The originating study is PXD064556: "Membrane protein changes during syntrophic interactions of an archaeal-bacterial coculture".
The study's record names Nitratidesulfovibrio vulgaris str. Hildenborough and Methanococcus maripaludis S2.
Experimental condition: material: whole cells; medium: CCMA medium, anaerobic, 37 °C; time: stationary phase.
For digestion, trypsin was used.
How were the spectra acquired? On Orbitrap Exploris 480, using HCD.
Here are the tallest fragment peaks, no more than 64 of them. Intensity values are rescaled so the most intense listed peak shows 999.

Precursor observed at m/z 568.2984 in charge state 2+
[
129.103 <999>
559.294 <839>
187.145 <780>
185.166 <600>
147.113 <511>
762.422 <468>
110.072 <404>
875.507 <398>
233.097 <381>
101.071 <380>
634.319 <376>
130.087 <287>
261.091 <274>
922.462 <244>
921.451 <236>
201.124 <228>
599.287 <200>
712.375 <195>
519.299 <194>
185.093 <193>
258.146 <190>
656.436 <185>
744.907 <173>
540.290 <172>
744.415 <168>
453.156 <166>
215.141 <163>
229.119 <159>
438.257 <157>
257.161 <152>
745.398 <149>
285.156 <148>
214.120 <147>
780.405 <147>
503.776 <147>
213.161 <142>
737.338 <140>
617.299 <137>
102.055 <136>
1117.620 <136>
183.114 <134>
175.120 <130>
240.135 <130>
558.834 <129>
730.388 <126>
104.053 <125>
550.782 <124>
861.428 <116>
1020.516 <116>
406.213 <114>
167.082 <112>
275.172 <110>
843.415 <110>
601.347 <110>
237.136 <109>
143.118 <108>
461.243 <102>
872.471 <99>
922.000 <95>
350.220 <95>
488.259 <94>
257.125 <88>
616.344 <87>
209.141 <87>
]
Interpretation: EMLKDLMQK
Posterior probability: 99%
Mods: none; Monoisotopic mass: 1134.5777 Da; Matched intensity: 57%; From protein: Chemotaxis protein CheV (cheV-1, Q72G07); Residues: 197-205; Precursor neutral mass: 1134.582 Da; Residues whose order the peaks leave open: none
Fragment assignments:
147.113	y_1
275.172	y_2
406.213	y_3
519.299	y_4
634.319	y_5
762.422	y_6
875.507	y_7
438.257	y_7++
503.776	y_8++
261.091	b_2
617.299	b_5
730.388	b_6
861.428	b_7
129.103	y_1-H2O
130.087	y_1-NH3
257.161	y_2-H2O
258.146	y_2-NH3
744.415	y_6-H2O
745.398	y_6-NH3
599.287	b_5-H2O
712.375	b_6-H2O
843.415	b_7-H2O
102.055	a_1
233.097	a_2
559.294	prec-H2O++
201.124	int. DL-CO
229.119	int. DL
488.259	int. MLKD
101.071	immonium Q
104.053	immonium M